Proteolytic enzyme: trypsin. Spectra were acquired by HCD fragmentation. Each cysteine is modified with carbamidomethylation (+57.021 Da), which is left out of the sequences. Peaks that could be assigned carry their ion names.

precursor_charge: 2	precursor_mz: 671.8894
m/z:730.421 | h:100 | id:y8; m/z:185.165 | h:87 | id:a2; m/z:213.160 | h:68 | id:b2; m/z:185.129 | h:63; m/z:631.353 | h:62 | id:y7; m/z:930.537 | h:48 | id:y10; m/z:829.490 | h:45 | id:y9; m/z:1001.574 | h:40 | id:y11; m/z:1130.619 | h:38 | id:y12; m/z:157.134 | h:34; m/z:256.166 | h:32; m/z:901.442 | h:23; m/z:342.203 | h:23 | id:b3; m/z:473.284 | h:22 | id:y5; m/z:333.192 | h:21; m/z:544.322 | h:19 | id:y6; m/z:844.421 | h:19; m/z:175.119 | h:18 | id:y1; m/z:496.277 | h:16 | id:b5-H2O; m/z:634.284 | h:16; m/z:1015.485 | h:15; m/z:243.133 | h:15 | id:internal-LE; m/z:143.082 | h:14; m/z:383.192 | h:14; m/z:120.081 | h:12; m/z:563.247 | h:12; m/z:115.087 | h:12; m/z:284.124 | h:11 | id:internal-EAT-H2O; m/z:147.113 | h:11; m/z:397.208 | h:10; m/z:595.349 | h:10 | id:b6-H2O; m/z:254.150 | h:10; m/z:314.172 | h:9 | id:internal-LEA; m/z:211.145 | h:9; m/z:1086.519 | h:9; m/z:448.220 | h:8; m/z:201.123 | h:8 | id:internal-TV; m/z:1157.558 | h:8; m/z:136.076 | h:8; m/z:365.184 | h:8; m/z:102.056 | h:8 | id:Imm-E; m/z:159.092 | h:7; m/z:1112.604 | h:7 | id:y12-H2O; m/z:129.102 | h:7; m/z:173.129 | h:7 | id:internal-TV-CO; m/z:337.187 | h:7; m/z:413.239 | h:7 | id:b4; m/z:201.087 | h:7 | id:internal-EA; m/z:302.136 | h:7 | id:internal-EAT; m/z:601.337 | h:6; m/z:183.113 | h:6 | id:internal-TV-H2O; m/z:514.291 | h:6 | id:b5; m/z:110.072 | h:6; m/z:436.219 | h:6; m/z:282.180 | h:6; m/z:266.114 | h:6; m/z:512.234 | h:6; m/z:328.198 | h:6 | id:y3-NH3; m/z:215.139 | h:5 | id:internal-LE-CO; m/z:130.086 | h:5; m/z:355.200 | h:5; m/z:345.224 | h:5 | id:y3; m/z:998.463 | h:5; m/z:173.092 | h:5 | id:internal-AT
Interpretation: VLEATVVSAGAGLR (confidence 0.99)
Modifications: none
Calculated mass: 1341.7616 Da
Precursor mass error: +2.0 ppm
Matched intensity: 62%
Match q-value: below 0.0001
Measured neutral mass: 1341.764 Da
Stretches of unproven order: V1-L2, G10-A11, G12-L13